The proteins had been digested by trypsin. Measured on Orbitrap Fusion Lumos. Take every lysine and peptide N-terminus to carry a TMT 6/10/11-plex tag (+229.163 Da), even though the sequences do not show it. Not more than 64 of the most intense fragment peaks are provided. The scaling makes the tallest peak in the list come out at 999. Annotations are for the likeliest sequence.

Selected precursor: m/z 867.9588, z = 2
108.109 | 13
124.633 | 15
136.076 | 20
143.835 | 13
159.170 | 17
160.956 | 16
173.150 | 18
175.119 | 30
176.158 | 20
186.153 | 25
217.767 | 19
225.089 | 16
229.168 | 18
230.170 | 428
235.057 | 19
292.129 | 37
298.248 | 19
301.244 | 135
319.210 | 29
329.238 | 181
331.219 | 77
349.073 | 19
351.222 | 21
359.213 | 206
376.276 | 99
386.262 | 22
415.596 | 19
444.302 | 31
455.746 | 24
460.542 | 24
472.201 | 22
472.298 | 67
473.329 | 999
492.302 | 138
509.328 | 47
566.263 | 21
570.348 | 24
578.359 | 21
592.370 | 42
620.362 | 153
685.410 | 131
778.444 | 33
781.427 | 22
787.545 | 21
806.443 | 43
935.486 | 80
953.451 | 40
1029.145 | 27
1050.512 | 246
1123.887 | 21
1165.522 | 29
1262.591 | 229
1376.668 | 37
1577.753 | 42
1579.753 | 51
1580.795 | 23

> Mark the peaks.
376.276 y1; 473.329 y2; 685.410 y4; 329.238 b1; 492.302 b2; 620.362 b3; 806.443 b4; 935.486 b5; 1050.512 b6; 1262.591 b8; 570.348 y3-H2O; 301.244 a1; 592.370 a3; 778.444 a4; 292.129 internal YQ; 136.076 immonium Y; 230.170 tag ion

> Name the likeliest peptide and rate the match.
VYQWEDPDPK (confidence 99%)

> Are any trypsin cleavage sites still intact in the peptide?
Count: 0.